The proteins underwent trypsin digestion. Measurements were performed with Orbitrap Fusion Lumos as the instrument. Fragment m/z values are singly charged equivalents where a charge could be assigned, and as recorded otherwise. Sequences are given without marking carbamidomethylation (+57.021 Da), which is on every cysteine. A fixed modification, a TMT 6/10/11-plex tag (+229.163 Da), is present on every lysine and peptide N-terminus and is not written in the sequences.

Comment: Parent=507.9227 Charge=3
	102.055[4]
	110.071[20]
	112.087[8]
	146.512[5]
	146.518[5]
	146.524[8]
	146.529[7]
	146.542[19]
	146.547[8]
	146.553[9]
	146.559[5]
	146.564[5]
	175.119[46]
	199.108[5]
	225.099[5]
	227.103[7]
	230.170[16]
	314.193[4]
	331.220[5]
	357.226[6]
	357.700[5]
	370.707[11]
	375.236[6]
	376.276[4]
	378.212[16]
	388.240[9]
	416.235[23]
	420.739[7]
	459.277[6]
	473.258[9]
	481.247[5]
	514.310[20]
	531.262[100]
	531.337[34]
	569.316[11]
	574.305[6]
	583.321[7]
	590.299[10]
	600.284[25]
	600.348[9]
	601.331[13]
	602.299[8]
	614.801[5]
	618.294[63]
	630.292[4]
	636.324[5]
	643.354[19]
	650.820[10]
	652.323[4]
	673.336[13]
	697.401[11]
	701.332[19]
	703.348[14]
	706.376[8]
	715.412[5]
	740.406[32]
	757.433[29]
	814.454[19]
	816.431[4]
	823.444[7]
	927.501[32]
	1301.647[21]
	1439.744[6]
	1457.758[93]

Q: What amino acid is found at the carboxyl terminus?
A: Arginine (R)

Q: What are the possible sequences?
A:
1. GEDSM[Oxidation]PESLRR (prob. 99%)

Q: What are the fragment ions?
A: imm E = 102.055 | imm R-NH3 = 112.087 | y1 = 175.119 | PE-CO internal = 199.108 | PE internal = 227.103 | intact tag = 230.170 | y2-NH3 = 314.193 | y2 = 331.220 | SLR internal = 357.226 | y6-NH3++ = 370.707 | a2 = 388.240 | b2 = 416.235 | y4-NH3 = 514.310 | b3 = 531.262 | y4 = 531.337 | PESLR internal = 583.321 | a4 = 590.299 | b4-H2O = 600.284 | b4 = 618.294 | y5-NH3 = 643.354 | b5-CH4SO = 701.332 | y6-NH3 = 740.406 | y6 = 757.433 | y8-CH4SO = 927.501

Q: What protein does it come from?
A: UDP-glucose 4-epimerase (Gale, Q8R059), residues 40 to 50.

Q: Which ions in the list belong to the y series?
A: y1, y2, y4 and y6.